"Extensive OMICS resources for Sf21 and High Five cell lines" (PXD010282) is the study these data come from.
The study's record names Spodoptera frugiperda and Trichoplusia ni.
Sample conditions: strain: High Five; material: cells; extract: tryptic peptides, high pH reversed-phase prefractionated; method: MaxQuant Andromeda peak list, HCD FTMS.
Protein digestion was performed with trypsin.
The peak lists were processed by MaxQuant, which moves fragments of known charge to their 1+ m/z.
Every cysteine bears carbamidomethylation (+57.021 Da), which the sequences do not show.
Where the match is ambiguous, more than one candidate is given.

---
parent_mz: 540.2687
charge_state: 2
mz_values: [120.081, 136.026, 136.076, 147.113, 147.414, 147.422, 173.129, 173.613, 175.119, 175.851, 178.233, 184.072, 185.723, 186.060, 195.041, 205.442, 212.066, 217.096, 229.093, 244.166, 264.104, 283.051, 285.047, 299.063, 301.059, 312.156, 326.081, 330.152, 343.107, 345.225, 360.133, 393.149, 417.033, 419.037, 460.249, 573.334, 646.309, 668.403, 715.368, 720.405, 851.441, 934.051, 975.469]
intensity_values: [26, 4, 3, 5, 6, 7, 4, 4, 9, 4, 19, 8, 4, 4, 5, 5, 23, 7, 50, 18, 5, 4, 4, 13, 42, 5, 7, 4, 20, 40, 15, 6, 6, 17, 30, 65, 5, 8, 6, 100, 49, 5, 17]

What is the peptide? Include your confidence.
NNMFLDGLR 0.99

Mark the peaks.
175.119 -> y1 | 345.225 -> y3 | 460.249 -> y4 | 573.334 -> y5 | 720.405 -> y6 | 851.441 -> y7 | 229.093 -> b2 | 360.133 -> b3 | 212.066 -> b2-NH3 | 343.107 -> b3-NH3 | 120.081 -> imm. F

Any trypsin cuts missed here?
It has none.

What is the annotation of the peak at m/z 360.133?
m/z 360.133 corresponds to b3, i.e. the first 3 residues (NNM), charge 1+.